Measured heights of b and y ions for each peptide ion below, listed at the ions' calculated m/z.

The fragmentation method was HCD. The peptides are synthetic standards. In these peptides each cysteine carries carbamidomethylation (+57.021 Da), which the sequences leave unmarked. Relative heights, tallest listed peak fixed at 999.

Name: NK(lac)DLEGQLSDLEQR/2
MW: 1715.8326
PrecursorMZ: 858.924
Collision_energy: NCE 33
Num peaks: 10
175.119 910 y_1
303.178 999 y_2
315.166 516 b_2
430.193 390 b_3
545.304 249 y_4
747.363 520 y_6
860.447 250 y_7
1045.527 608 y_9
1174.570 506 y_10
1402.681 461 y_12

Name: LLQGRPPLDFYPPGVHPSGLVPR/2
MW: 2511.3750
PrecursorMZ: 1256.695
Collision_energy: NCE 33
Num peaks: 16
175.119 118 y_1
272.172 109 y_2
568.357 397 b_5
725.430 124 y_7
973.020 210 y_18^2
990.573 999 b_9
1071.578 162 b_20^2
1121.113 214 b_21^2
1137.641 74 b_10
1143.611 76 y_21^2
1212.685 413 y_12
1300.705 220 b_11
1375.748 101 y_13
1522.817 755 y_14
1787.959 107 b_16
1945.033 284 y_18

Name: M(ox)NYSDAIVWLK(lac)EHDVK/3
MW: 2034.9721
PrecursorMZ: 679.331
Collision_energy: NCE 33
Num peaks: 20
147.113 599 y_1
246.181 475 y_2
262.086 466 b_2
361.208 122 y_3
425.149 210 b_3
470.759 51 y_7^2
498.267 419 y_4
563.798 124 y_8^2
613.332 120 y_9^2
627.310 245 y_5
698.245 172 b_6
705.393 78 y_11^2
806.422 85 y_13^2
811.329 102 b_7
827.426 813 y_6
910.398 57 b_8
940.510 675 y_7
1126.589 999 y_8
1225.658 431 y_9
1338.742 100 y_10